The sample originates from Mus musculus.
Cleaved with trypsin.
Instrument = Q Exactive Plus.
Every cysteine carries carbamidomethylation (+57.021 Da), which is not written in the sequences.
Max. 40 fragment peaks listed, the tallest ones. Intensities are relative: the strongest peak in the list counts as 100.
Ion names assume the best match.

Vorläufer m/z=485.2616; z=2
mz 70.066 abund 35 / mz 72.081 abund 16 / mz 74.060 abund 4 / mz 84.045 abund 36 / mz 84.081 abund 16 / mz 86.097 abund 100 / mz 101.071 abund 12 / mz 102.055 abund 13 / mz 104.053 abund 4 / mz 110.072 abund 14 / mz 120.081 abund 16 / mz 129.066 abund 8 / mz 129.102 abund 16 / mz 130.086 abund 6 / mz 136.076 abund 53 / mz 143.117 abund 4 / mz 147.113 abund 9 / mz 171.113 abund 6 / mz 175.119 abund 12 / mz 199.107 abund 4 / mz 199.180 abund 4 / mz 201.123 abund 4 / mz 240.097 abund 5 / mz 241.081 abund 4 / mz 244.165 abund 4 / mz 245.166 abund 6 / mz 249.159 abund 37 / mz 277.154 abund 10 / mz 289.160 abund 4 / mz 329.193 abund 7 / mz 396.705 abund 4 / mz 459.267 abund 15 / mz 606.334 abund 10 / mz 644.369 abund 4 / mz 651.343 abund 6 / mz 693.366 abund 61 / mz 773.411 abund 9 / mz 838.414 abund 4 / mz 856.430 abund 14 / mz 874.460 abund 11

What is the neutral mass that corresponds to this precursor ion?
968.509 Da, where the mass equals 2 times (m/z − 1.00728).

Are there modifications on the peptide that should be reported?
No, none.

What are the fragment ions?
imm L/I 86.097; imm F 120.081; imm Y 136.076; int(GL-CO) 143.117; int(GL) 171.113; y1 175.119; a2 249.159; b2 277.154; y3 289.160; y5 459.267; y6 606.334; y7 693.366; y8-H2O 838.414; y8 856.430

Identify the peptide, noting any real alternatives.
IYSFGLGGR [99%]

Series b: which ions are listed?
b2.

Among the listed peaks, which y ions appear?
y1, y3, y5, y6, y7 and y8.